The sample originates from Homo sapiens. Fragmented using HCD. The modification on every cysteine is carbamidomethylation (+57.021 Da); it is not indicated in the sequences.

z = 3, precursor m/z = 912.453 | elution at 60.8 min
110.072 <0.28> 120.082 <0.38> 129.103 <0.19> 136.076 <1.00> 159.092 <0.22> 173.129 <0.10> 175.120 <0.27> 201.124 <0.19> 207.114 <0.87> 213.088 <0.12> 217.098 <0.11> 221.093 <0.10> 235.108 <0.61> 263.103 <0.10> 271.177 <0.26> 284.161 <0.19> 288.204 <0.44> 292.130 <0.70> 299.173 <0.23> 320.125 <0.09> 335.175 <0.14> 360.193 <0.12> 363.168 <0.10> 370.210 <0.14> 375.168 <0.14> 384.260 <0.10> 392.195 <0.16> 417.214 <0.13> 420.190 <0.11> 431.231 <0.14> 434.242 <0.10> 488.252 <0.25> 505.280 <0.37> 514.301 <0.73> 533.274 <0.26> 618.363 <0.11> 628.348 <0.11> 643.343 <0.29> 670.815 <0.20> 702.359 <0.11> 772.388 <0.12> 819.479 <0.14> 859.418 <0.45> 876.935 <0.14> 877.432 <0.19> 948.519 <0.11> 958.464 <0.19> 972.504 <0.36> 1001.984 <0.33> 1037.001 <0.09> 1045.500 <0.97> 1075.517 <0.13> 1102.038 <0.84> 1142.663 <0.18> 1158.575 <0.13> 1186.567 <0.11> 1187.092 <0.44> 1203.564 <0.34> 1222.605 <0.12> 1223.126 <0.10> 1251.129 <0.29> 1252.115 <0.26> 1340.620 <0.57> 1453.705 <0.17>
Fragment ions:
y10: 1203.56
y11 +H: 1340.62
y11++: 670.82
y12 +L: 1453.71
y15++ +GEL: 876.94
y16++ +Y: 958.46
y17++ +S: 1001.98
y18++ +S: 1045.50
y19++ +L: 1102.04
y20++ +L: 1158.58
y21++ +G: 1187.09
y22++ +A: 1222.61
y23++ +G: 1251.13
b2 +AY: 235.11
b3 +G: 292.13
b4 +A: 363.17
b5 +G: 420.19
b6 +L: 533.27
y5-H2O++: 284.16
y18-NH3++: 1037.00
b2-H2O: 217.10
b7-H2O: 628.35
a2: 207.11
a4: 335.18
a5: 392.20
a6: 505.28
LS-CO internal: 173.13
LS internal: 201.12
YG internal: 221.09
GAGL internal: 299.17
imm. H: 110.07
imm. Y: 136.08
y15++ 13C: 877.43
Possible identities: {"AYGAGLLSSYGELLHCLSEEPEIRA": "very high, 99%"}
Molecular formula: C120H187N31O40S; Cleavages seen: 12 of 24; Source protein: Tyrosine 3-monooxygenase (TH, P07101)